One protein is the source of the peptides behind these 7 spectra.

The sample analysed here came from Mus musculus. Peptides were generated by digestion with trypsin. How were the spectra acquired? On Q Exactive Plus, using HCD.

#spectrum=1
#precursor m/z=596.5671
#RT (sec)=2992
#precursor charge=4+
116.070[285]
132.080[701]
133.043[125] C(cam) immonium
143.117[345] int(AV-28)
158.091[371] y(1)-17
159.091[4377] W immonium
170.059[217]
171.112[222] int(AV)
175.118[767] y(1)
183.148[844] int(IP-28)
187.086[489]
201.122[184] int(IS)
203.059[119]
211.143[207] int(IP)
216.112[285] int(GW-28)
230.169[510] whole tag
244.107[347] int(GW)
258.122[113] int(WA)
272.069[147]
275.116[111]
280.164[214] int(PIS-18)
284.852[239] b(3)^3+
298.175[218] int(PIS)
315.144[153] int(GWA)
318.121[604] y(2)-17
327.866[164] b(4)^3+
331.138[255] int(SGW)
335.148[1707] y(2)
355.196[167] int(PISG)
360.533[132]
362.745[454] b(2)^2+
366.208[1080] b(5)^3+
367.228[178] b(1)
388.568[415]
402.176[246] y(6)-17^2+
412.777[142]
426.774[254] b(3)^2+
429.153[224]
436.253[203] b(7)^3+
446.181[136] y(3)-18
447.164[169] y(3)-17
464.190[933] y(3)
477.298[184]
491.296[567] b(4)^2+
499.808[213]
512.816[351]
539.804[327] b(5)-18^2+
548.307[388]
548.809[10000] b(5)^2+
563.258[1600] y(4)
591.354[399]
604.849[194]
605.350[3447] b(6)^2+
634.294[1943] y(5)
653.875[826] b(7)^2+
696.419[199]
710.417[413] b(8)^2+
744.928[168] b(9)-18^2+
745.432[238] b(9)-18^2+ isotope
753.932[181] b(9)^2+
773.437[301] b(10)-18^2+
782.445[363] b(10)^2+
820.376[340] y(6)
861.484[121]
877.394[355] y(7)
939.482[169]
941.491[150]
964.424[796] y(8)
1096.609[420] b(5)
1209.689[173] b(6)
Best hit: [TMT6plex]-HK[TMT6plex]QEDIPISGWAVEC[Carbamidomethyl]R
Estimated probability: 99%

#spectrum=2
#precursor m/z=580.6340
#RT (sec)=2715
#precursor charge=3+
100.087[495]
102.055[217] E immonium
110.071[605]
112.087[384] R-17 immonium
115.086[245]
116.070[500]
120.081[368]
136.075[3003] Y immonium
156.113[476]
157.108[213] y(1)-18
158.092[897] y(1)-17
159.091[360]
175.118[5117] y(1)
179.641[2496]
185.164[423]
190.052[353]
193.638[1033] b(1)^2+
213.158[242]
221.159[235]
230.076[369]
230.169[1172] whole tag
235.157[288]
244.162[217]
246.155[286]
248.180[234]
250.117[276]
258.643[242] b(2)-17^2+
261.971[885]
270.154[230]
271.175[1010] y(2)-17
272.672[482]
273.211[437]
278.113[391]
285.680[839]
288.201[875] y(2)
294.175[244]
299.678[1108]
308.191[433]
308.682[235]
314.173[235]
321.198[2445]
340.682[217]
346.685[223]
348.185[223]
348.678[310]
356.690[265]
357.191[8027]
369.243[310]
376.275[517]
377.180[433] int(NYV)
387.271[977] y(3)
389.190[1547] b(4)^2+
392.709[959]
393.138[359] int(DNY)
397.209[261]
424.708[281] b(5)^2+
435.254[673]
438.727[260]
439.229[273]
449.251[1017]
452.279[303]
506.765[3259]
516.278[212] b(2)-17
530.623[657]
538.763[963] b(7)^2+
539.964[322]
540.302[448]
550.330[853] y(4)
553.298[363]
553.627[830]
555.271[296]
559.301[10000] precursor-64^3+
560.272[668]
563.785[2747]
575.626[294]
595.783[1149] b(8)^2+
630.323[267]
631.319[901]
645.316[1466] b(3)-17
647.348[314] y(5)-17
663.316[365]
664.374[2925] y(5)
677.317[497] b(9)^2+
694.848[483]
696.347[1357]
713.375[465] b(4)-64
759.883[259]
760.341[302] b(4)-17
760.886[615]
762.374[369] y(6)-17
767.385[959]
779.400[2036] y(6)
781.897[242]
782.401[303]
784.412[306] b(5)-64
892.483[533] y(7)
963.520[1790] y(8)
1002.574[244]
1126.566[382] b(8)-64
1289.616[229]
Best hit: [TMT6plex]-RM[Oxidation]EDALDNYVIR
Estimated probability: 99%

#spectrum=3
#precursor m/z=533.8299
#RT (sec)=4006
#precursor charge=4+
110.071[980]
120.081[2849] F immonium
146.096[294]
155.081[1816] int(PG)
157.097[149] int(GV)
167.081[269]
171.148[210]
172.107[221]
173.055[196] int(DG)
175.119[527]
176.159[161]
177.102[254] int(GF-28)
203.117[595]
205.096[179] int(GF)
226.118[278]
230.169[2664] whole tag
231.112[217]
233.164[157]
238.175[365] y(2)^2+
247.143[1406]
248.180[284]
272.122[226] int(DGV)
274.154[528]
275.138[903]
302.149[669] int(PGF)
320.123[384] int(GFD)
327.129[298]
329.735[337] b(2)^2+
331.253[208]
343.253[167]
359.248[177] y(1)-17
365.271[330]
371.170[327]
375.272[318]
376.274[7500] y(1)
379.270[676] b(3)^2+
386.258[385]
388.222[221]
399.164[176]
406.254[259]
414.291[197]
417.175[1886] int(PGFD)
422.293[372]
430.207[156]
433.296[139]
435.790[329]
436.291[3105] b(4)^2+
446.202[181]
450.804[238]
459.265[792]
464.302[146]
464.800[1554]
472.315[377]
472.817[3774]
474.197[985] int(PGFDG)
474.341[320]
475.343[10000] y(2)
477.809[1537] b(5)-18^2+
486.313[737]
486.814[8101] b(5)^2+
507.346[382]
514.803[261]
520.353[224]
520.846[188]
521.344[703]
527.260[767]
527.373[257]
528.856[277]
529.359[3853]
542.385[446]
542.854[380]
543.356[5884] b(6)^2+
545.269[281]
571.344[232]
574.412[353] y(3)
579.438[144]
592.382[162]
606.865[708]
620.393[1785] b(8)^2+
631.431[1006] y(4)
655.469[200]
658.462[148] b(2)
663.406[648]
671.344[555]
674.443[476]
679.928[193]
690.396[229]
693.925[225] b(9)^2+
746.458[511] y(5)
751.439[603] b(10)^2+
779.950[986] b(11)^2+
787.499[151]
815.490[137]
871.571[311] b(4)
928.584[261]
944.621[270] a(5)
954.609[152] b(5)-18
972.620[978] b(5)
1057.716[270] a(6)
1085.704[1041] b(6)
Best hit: [TMT6plex]-AK[TMT6plex]VNTIPGFDGVVK[TMT6plex]
Estimated probability: 99%

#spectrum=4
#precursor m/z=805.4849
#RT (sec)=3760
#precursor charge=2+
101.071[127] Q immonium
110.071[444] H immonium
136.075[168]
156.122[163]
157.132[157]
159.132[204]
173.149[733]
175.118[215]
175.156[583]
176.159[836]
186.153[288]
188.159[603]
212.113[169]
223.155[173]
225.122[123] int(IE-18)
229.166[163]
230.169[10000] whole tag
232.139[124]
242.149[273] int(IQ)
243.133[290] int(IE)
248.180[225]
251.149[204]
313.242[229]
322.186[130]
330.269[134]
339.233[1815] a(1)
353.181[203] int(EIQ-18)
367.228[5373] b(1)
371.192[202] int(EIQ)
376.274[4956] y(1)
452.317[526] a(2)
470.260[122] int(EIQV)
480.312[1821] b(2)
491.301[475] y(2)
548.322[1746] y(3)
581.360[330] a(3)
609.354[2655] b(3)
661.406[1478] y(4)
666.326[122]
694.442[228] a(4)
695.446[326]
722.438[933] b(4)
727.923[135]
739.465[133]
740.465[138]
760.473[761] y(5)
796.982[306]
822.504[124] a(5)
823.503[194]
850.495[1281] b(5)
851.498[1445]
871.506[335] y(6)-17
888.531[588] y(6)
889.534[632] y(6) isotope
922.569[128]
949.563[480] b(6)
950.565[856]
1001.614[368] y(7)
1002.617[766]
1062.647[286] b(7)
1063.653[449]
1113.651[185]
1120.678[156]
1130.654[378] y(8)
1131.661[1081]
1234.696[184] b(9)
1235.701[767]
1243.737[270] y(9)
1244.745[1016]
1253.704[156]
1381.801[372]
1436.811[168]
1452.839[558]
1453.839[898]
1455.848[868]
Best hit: [TMT6plex]-HIEIQVLGDK[TMT6plex]
Estimated probability: 99%

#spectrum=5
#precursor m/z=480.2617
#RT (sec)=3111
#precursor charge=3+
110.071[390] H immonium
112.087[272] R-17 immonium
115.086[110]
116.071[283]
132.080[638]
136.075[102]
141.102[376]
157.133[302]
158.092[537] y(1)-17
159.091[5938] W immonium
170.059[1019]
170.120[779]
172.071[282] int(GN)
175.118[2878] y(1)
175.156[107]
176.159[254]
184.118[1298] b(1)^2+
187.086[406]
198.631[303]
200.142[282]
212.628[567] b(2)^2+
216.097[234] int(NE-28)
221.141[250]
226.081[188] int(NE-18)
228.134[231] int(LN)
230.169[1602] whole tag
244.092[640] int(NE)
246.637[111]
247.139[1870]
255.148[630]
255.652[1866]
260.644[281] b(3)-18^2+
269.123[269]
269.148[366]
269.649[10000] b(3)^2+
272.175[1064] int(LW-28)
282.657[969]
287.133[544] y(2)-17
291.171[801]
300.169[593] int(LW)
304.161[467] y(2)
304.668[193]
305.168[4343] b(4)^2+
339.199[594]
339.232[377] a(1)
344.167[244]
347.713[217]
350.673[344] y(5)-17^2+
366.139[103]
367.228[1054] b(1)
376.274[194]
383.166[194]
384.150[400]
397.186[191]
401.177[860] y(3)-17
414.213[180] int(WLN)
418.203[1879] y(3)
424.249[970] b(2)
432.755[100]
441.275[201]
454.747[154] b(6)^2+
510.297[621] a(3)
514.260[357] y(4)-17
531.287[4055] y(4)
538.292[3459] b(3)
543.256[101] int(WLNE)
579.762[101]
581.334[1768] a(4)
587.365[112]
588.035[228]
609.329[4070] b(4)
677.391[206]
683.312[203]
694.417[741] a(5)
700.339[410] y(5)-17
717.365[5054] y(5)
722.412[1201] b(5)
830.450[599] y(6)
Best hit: [TMT6plex]-HGNALWLNER
Estimated probability: 99%

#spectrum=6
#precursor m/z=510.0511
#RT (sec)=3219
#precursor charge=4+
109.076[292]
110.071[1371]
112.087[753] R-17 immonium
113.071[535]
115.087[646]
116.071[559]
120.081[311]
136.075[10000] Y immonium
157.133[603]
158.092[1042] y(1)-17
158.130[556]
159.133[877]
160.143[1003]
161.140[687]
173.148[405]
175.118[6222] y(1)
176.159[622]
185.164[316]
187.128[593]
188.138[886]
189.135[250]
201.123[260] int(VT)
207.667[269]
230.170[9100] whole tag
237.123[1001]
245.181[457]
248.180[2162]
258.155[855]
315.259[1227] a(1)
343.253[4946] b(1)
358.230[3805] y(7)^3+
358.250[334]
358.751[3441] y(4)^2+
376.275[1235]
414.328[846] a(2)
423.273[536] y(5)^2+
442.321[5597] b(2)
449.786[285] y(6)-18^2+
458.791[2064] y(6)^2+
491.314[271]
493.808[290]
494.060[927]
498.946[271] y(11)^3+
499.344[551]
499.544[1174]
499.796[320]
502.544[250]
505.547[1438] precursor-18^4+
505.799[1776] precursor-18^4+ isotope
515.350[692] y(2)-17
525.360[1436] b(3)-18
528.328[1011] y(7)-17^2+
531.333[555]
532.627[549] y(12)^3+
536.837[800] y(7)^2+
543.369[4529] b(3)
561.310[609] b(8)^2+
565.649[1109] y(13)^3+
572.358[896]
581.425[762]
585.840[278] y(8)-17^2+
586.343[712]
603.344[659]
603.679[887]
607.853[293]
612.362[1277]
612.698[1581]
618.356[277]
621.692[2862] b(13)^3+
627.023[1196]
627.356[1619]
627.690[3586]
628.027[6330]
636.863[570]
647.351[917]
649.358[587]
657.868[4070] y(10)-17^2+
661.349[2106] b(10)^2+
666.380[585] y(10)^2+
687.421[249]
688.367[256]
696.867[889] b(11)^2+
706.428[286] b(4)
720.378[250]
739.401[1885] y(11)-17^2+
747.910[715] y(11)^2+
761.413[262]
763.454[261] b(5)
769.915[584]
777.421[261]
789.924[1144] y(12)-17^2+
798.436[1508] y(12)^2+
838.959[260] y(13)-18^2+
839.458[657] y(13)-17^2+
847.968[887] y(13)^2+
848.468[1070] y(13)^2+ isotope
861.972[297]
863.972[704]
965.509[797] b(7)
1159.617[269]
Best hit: [TMT6plex]-LVTYGSDRAEALK[TMT6plex]R
Estimated probability: 99%

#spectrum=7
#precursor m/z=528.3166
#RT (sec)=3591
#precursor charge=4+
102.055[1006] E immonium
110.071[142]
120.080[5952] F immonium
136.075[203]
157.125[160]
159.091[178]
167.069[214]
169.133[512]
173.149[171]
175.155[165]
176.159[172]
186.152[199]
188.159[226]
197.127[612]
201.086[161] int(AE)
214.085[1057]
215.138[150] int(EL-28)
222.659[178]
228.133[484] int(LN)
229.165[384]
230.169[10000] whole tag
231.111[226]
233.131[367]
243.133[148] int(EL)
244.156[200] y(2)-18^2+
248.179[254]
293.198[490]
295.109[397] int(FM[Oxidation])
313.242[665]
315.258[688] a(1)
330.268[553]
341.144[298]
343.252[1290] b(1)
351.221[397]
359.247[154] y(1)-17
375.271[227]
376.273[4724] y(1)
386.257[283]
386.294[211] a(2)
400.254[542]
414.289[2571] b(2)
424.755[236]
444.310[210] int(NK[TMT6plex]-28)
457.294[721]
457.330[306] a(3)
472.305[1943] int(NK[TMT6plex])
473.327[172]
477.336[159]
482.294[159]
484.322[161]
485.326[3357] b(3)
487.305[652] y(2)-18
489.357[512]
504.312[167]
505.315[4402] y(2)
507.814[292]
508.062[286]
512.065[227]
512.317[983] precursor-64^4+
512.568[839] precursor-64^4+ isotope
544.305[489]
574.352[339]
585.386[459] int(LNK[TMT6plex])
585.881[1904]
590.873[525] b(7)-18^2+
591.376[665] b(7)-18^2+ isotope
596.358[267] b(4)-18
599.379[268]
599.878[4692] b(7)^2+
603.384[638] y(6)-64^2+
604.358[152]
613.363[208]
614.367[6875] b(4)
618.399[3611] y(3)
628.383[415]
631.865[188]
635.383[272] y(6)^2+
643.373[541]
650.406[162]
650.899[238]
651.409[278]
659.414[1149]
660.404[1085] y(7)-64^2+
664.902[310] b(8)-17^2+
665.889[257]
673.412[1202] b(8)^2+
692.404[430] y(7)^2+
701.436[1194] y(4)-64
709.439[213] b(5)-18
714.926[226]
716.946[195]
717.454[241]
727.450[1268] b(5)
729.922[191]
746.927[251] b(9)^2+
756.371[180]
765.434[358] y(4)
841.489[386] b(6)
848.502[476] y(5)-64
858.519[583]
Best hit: [TMT6plex]-LAAELNK[TMT6plex]FM[Oxidation]LEK[TMT6plex]
Estimated probability: 99%

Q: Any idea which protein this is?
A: Propionyl-CoA carboxylase alpha chain, mitochondrial (Pcca, Q91ZA3).

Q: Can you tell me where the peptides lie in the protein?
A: AKVNTIPGFDGVVK (183-196), HIEIQVLGDK (265-274), HGNALWLNER (275-284), HKQEDIPISGWAVECR (380-395), LVTYGSDRAEALKR (448-461), RMEDALDNYVIR (461-472), LAAELNKFMLEK (638-649).

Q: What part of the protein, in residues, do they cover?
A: The coverage comes to 87 of 724 residues, or 12%.